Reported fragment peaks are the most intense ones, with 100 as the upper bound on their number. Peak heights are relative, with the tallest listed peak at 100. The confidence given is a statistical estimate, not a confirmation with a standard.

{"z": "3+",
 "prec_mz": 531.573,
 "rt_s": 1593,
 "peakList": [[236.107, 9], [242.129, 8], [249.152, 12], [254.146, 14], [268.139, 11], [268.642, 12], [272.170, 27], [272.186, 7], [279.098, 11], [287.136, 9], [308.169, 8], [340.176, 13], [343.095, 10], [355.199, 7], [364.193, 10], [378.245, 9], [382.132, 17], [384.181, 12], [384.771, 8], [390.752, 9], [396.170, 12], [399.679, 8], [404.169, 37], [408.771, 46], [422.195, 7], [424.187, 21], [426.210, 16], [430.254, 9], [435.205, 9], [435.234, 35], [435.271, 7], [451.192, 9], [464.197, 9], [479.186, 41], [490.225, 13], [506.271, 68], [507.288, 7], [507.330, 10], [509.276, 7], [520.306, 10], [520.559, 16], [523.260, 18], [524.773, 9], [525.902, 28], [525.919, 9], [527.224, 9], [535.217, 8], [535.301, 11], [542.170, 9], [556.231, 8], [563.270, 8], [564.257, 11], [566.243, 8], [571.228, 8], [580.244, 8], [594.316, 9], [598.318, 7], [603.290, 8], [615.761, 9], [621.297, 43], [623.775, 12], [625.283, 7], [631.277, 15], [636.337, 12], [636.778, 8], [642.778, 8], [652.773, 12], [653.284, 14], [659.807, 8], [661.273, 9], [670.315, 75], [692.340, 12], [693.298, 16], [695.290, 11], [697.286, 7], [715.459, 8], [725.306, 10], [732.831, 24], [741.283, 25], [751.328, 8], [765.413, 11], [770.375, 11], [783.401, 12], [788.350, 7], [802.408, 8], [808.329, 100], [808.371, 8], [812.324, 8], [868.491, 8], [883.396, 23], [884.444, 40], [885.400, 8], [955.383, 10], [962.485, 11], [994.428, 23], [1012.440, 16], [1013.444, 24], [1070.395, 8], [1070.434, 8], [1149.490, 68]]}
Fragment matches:
  272.170 y2 +PR
  435.234 y3 +Y
  506.271 y4 +A
  621.297 y5 +D
  883.396 y7 +DF
  1012.440 y8 +E
  1149.490 y9 +H
  623.775 y10 2+ +P
  732.831 y12 2+ +FA
  661.273 b11 2+
  603.290 y5-H2O
  751.328 y6-NH3
  994.428 y8-H2O
  566.243 y9-H2O 2+
  426.210 b4-H2O
  563.270 b5-H2O
  564.257 b5-NH3
  693.298 b6-NH3
  808.329 b7-NH3
  404.169 b7-H2O 2+
  955.383 b8-NH3
  1070.434 b9-NH3
  535.217 b9-H2O 2+
  571.228 b10-NH3 2+
  652.773 b11-NH3 2+
  525.902 prec-NH3 3+
  382.132 internal HED
  479.186 internal PHED
  741.283 internal PHEDFD
First choice: QFAPHEDFDAYPR
Conf.: very high, 99%
Could also be: none close
Theoretical neutral mass: 1591.7056 Da
Observed mass: 1591.697 Da

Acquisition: This one is from Caulobacter vibrioides NA1000. Cleavage enzyme: trypsin. The instrument used was timsTOF Pro.